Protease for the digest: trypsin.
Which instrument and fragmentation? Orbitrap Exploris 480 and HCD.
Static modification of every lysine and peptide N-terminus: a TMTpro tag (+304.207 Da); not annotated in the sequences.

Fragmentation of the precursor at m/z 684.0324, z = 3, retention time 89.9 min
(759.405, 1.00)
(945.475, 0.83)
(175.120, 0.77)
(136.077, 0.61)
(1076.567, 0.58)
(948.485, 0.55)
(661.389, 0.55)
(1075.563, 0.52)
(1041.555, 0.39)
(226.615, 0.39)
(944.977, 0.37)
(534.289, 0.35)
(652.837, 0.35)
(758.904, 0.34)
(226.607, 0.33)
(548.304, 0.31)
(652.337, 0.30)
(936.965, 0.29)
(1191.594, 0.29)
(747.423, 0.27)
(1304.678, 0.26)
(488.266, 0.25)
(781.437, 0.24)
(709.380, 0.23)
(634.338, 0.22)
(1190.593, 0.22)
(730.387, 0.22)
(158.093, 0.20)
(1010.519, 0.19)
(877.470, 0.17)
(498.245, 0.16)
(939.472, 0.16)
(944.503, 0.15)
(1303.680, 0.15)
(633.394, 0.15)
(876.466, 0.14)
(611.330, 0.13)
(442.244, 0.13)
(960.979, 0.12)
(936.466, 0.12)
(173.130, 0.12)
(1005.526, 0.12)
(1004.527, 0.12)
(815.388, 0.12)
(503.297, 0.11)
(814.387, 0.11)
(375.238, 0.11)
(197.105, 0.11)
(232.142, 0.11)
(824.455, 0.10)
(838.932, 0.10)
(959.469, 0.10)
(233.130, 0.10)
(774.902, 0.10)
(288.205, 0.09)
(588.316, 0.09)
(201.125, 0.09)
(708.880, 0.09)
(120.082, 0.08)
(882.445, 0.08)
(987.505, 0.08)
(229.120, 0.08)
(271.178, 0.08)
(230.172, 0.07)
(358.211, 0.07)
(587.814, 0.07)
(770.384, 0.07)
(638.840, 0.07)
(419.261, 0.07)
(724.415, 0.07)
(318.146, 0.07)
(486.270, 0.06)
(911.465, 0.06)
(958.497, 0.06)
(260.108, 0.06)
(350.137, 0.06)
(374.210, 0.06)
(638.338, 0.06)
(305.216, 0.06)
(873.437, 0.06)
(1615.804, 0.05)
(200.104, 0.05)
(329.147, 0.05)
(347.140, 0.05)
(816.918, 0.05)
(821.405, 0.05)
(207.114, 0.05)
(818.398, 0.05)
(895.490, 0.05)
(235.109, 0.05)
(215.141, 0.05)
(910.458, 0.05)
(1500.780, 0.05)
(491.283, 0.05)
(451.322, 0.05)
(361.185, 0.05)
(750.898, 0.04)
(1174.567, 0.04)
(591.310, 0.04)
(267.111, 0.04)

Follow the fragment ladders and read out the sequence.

The 3+ precursor ion, m/z 684.0324, has neutral mass 2049.075 Da.

y fragments, read from the C-terminus, starting with one water and one proton (19.018):
y1 175.120: +156.102 = R
y2 288.205: +113.085 = L/I
y3 375.238: +87.033 = S
y4 503.297: +128.059 = Q
y5 634.338: +131.041 = M
y6 747.423: +113.085 = L/I
y7 876.466: +129.043 = E
y8 1004.527: +128.061 = Q
y9 1075.563: +71.036 = A
y10 1190.593: +115.030 = D
From the final y ion to the whole peptide (MH+): 859.49 = an open gap

b series read N-terminus first; origin at a proton (1.007):
b1 419.261: +418.254 = N with the terminal +304.21
b2 534.289: +115.028 = D
b3 591.310: +57.021 = G

The complement of y 1190.593 lies 269.19 from b 591.310: a gap that fits L/I + R (order open)

Combined: NDG[gap 269.19]DAQELMQSLR. These steps give only the mass of each gap. L is written for L/I.

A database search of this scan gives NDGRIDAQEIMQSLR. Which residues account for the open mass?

The gap of 269.19 is RI, calculated 269.185.
Peptide mass: 2049.060 Da (calculated).

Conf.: confident
Labelled peaks:
  175.12 y1 +R
  288.21 y2 +L
  375.24 y3 +S
  503.30 y4 +Q
  634.34 y5 +M
  747.42 y6 +I
  876.47 y7 +E
  1004.53 y8 +Q
  1075.56 y9 +A
  1190.59 y10 +D
  730.39 y12^2+ +RI
  758.90 y13^2+ +G
  419.26 b1 +N
  534.29 b2 +D
  591.31 b3 +G
  374.21 b4^2+ +R
  488.27 b6^2+ +ID
  587.81 b8^2+ +AQ
  652.34 b9^2+ +E
  708.88 b10^2+ +I
  158.09 y1-NH3
  271.18 y2-NH3
  358.21 y3-NH3
  486.27 y4-NH3
  987.51 y8-NH3
  958.50 b6-NH3
  873.44 b13-NH3^2+
  329.15 int. AQE
  347.14 int. MQS
  442.24 int. DGRI
  305.22 intact tag
  588.32 b8^2+ 13C
  652.84 b9^2+ 13C
  1005.53 y8 13C
  1076.57 y9 13C
  1191.59 y10 13C
Probable second peptide in the scan: GEGLYADPYGLLHEGR/3 at m/z 684.36, with y2 232.14, y3 361.19, b2 491.28, y4 498.25, b3 548.30, y5 611.33, b4 661.39, y6 724.42, y7 781.44, b5 824.46, b6 895.49, y8 944.50, b7 1010.52, y9 1041.56